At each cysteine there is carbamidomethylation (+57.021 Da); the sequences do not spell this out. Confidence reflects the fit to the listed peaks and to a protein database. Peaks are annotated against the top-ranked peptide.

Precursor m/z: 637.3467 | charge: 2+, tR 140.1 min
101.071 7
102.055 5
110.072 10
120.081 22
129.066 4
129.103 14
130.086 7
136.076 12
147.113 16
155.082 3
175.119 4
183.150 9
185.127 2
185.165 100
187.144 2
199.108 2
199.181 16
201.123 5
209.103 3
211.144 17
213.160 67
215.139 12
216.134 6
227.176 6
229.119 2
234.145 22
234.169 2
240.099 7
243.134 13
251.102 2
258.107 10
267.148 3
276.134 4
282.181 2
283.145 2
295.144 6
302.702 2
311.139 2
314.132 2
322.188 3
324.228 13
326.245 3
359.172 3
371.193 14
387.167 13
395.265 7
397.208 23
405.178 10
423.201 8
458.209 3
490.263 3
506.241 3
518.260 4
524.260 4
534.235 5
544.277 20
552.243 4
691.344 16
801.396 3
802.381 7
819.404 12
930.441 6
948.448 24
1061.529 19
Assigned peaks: y1 147.113, y2 234.145, y3 397.208, y4 544.277, y5 691.344, y6 819.404, y7 948.448, y8 1061.529, b2 213.160, b3 326.245, y1-H2O 129.103, y1-NH3 130.086, y2-H2O 216.134, y6-H2O 801.396, y6-NH3 802.381, y7-H2O 930.441, a2 185.165, int(LI-CO) 199.181, int(IE-CO) 215.139, int(LI) 227.176, int(EQ-H2O) 240.099, int(IE) 243.134, int(YS) 251.102, int(EQ) 258.107, int(FF-CO) 267.148, int(QF) 276.134, int(FY-CO) 283.145, int(FF) 295.144, int(FY) 311.139, int(IEQ) 371.193, int(EQF-H2O) 387.167, int(EQF) 405.178, int(QFF) 423.201, int(FFY) 458.209, int(IEQF) 518.260, int(EQFF) 552.243, imm(Q) 101.071, imm(E) 102.055, imm(F) 120.081, imm(Y) 136.076
Assignment: VLIEQFFYSK
P(correct): 99%
Modified residues: none
Calculated monoisotopic mass: 1272.6754 Da
Error: +2.7 ppm
Matched intensity: 83%
Protein match: Large ribosomal subunit protein mL49 (mrpl-49, Q21939)
Location: 176-185
Organism: Caenorhabditis elegans
Residues whose order the peaks leave open: V1-L2

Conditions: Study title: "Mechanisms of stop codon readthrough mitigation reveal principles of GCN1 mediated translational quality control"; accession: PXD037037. Species listed for the study: Caenorhabditis elegans and Homo sapiens. The digest was prepared with trypsin. Instrument and fragmentation method: Q Exactive HF, HCD.